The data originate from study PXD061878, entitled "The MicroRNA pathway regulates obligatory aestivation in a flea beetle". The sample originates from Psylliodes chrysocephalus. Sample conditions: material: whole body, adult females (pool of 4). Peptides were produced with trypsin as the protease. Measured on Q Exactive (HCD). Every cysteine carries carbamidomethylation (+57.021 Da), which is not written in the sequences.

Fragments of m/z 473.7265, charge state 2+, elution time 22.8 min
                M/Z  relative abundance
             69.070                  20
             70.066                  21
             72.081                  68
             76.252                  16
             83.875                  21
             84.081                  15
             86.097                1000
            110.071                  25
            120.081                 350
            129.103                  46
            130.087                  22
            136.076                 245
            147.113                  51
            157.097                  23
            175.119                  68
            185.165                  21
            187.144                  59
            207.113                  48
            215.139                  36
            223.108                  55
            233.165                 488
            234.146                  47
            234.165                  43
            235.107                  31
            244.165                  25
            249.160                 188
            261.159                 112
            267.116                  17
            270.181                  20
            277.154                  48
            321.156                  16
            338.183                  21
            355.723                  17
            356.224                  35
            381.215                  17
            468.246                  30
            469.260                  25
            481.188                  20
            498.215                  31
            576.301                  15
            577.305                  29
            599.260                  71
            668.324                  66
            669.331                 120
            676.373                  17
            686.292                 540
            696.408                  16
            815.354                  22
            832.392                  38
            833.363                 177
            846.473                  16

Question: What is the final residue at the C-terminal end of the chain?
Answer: R = arginine.

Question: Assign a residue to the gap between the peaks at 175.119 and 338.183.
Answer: The difference is 163.064, which corresponds to tyrosine (Y), residue mass 163.063.

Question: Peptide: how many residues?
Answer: 7 residues.

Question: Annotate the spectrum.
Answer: 175.119 [y1]; 338.183 [y2]; 498.215 [y3]; 599.260 [y4]; 686.292 [y5]; 833.363 [y6]; 261.159 [b2]; 321.156 [y2-NH3]; 481.188 [y3-NH3]; 815.354 [y6-H2O]; 233.165 [a2]; 207.113 [internal-FS-CO]; 235.107 [internal-FS]; 86.097 [imm(L/I)]; 120.081 [imm(F)]; 136.076 [imm(Y)]

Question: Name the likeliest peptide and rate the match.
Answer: IFSTCYR (0.99)

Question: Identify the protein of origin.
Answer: Choline transporter-like protein (PSYICH_LOCUS8985, A0A9P0CU11), residues 138 to 144.

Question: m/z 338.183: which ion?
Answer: mz=338.183; ion=y2; description=the last 2 residues (YR), charge 1+

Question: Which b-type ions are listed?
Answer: b2.